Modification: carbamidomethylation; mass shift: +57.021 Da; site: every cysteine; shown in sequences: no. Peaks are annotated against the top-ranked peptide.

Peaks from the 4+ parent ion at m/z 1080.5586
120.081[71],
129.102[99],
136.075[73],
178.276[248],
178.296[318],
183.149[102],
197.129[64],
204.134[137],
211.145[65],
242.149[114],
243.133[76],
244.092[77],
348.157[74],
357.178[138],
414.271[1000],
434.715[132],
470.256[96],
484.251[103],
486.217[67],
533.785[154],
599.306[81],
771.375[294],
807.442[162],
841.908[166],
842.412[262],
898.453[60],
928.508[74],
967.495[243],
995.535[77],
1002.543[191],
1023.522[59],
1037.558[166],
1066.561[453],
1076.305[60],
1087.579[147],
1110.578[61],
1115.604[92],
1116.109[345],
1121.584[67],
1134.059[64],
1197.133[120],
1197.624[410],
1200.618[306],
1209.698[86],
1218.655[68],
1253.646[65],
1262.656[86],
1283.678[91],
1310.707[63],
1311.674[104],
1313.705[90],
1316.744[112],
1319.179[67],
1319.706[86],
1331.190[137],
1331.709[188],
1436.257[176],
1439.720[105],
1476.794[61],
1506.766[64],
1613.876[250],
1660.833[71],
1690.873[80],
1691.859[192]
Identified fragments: 204.134 [y2], 414.271 [y4], 1316.744 [y12], 1613.876 [y15], 807.442 [y15++], 928.508 [y17++], 1037.558 [y19++], 1115.604 [y21++], 1197.133 [y22++], 1262.656 [y23++], 1319.179 [y24++], 771.375 [b7], 434.715 [b8++], 967.495 [b9], 484.251 [b9++], 1066.561 [b10], 533.785 [b10++], 1197.624 [b11], 599.306 [b11++], 1310.707 [b12], 1439.720 [b13], 841.908 [b15++], 898.453 [b16++], 129.102 [y1-H2O], 1253.646 [y23-H2O++], 1076.305 [p-NH3++++], 183.149 [LP-CO internal], 197.129 [PV internal], 211.145 [LP internal], 243.133 [LE internal], 244.092 [EN internal], 357.178 [LEN internal], 486.217 [LENE internal], 120.081 [imm. F], 136.075 [imm. Y], 842.412 [b15++ isotope]
Rank 1: SAIRDNNPVVMLENELMYGVAFELPAEAQSKDFLIPIGK (fairly high, 90%)
Bond coverage: 17 of 38 | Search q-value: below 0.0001

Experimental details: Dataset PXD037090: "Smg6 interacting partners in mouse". The sample derives from Mus musculus. The study asks how the NMD endonuclease SMG6 acts in male germ cells and whether it links to the chromatoid body and the piRNA pathway. Testis lysates from adult mice were immunoprecipitated with anti-SMG6, anti-SMG7 or rabbit IgG control, and the bound proteins were identified by mass spectrometry. Recorded for this sample: material: chromatoid body from testis; genotype: control (Smg6 floxed, Ngn3-Cre negative); extract: DDX4 immunoprecipitation (chromatoid body isolation). Digestion protease: trypsin. The mass spectrometer used was LTQ Orbitrap Elite, with HCD as the fragmentation method.